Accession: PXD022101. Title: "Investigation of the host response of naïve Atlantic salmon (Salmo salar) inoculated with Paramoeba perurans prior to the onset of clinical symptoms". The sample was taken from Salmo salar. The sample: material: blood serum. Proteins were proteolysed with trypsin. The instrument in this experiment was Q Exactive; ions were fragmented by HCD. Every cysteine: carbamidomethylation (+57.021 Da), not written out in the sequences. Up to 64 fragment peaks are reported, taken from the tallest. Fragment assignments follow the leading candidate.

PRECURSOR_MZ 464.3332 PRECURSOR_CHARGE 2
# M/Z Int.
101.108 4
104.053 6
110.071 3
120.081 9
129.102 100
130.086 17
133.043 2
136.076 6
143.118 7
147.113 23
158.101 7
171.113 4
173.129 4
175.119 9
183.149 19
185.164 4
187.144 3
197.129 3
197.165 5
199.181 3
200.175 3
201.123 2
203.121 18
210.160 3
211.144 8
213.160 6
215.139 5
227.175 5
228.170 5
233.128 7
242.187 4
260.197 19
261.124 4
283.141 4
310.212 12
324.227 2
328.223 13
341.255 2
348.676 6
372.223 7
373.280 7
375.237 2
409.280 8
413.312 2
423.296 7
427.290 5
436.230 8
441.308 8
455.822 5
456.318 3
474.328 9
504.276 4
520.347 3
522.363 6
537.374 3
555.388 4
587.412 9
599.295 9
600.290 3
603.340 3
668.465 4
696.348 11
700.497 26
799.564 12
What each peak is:
y1 +K 147.11
y2 +L 260.20
y3 +I 373.28
y4 +T 474.33
y5 +L 587.41
y6 +I 700.50
y7 +V 799.56
b2 +KV 228.17
b3 +I 341.26
b5 +LT 555.39
b6 +I 668.47
y1-18 129.10
y1-17 130.09
y2-18 242.19
y4-18 456.32
b2-18 210.16
b2-17 211.14
b3-17 324.23
b5-18 537.37
a1 101.11
a2 200.18
precursor-17^2 455.82
int ILT-18 310.21
int ILT 328.22
int VILT 427.29
int ILTI 441.31
Possible sequences:
- KVILTILK (0.99)
Modifications: none
Calculated monoisotopic mass: 926.6528 Da
Precursor mass error: -1.1 ppm
Share of listed intensity explained: 58%
Bonds covered: 7 of 7
From protein: Sex hormone-binding globulin (shbg, A0A1S3N6W1)
Species: Salmo salar
Neutral mass: 926.652 Da
Order not fixed by the main ion series: none